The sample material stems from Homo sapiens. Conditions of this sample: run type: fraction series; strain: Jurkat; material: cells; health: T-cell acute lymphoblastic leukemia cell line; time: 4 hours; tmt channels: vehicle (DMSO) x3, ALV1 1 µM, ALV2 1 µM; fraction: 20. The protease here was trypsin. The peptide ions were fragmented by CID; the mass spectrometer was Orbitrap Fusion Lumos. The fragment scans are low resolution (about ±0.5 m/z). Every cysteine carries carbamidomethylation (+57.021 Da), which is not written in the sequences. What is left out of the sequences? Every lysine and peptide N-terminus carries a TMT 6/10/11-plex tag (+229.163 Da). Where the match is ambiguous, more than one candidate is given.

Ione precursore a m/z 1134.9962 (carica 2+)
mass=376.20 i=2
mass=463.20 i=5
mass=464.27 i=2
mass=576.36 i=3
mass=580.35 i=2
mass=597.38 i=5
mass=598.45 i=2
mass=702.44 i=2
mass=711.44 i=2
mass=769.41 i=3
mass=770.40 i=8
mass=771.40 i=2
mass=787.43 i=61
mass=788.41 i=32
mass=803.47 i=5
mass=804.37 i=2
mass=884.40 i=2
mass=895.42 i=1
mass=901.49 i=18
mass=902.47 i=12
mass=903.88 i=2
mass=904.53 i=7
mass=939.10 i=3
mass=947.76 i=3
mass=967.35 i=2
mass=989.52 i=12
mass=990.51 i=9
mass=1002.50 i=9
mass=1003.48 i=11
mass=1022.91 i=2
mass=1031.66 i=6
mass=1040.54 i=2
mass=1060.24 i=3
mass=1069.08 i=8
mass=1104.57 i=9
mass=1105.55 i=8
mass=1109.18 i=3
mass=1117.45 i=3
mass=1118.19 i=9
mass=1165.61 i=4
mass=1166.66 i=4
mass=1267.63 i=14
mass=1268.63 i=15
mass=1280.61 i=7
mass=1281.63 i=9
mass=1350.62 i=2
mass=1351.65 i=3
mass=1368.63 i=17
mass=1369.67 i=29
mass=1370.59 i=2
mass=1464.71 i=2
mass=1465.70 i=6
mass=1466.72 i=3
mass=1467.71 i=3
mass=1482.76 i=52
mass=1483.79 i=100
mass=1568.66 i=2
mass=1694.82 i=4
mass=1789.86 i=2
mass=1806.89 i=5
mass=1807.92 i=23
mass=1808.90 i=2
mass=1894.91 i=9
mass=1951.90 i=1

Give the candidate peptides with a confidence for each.
NDQDTWDYTNPNLSGQGD
ID confidence: very strong, 99%

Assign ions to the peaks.
376.20,y4
463.20,y5
464.27,y5 iso1
576.36,y6
702.44,b4
769.41,y8-H2O
770.40,y8-NH3
771.40,y8-NH3 iso1
787.43,y8
788.41,y8 iso1
803.47,b5
804.37,b5 iso1
884.40,y9-NH3
901.49,y9
902.47,y9 iso1
989.52,b6
990.51,b6 iso1
1002.50,y10
1104.57,b7
1105.55,b7 iso1
1165.61,y11
1267.63,b8
1280.61,y12
1350.62,b9-H2O
1351.65,b9-NH3
1368.63,b9
1464.71,b10-H2O
1465.70,b10-NH3
1482.76,b10
1789.86,b13-NH3
1806.89,b13

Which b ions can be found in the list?
b4, b5, b6, b7, b8, b9, b10 and b13.